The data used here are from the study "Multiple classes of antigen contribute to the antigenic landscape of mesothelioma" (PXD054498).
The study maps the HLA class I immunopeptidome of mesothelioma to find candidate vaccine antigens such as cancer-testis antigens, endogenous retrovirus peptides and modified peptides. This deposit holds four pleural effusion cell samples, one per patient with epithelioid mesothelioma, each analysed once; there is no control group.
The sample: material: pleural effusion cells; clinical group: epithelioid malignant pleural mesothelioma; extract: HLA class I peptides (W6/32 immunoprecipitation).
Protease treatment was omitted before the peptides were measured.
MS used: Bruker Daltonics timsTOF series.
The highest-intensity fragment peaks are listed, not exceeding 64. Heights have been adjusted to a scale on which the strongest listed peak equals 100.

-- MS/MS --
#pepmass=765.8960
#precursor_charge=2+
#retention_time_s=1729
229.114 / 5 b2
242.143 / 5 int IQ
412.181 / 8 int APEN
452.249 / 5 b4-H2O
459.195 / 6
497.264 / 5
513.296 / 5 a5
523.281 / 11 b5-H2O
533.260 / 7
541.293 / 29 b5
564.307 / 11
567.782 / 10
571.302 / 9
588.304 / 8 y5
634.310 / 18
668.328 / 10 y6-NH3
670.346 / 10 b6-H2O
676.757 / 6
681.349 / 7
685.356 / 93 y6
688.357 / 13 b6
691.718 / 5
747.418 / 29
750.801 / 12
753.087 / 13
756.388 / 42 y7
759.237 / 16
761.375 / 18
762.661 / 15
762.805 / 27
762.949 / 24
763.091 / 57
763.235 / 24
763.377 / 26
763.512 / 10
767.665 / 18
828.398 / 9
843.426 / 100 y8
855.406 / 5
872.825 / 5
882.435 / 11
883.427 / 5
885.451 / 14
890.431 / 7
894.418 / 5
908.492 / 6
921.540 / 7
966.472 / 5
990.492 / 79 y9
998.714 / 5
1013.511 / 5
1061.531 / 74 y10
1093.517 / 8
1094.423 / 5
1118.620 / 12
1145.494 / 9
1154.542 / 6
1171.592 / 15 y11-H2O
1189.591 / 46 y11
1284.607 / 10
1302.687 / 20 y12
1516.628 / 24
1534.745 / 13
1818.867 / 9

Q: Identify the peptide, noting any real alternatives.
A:
- EVIQAFSAPENAVR, 99%

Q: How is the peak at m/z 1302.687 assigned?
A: The ion y12 gives the peak at m/z 1302.687; it corresponds to the last 12 residues (IQAFSAPENAVR), charge 1+.